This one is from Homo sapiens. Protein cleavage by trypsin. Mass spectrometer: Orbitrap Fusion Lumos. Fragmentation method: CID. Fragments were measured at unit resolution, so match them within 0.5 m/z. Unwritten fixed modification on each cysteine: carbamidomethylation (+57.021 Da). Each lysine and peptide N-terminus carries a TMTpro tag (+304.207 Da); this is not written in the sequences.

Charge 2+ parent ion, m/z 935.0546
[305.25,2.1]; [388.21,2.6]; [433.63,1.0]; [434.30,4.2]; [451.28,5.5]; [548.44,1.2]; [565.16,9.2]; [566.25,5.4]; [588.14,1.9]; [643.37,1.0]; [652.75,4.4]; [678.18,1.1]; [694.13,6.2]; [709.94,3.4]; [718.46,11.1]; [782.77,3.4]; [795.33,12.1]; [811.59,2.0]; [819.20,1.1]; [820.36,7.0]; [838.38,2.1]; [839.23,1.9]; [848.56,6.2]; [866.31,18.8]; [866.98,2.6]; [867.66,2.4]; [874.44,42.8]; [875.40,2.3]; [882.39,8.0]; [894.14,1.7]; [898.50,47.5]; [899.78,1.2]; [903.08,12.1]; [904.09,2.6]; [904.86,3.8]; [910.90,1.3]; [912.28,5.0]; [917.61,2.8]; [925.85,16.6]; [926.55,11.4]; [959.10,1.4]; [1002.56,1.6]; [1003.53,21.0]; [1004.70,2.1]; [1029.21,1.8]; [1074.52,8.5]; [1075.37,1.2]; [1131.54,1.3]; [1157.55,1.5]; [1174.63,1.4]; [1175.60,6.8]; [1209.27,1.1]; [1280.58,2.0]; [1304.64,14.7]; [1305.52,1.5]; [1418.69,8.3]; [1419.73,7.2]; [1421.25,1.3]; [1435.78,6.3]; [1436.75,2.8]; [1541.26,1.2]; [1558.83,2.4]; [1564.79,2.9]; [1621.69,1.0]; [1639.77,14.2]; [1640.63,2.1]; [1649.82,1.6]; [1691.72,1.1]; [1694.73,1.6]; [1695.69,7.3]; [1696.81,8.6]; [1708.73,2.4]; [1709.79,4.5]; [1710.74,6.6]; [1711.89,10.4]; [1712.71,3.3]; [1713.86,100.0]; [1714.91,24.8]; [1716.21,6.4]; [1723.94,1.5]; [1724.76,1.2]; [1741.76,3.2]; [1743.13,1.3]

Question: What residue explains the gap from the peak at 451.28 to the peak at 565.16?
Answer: The step is 113.88; asparagine (N) has residue mass 114.04 and matches it.

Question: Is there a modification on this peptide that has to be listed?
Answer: Modifications to report: none.

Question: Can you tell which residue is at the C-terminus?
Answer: Lysine, symbol K.

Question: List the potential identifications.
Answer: EKHATENK [0.99]

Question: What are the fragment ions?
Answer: 451.28 -> y1 | 565.16 -> y2 | 652.75 -> b6 2+ | 718.46 -> y7 2+ | 795.33 -> y4 | 838.38 -> a2 | 866.31 -> y5 or b2 | 925.85 -> precursor-H2O 2+ | 1003.53 -> b3 or y6 | 1074.52 -> b4 | 1075.37 -> b4 13C | 1157.55 -> b5-H2O | 1175.60 -> b5 | 1304.64 -> b6 | 1305.52 -> b6 13C | 1418.69 -> b7 | 1419.73 -> b7 13C | 1435.78 -> y7 | 1436.75 -> y7 13C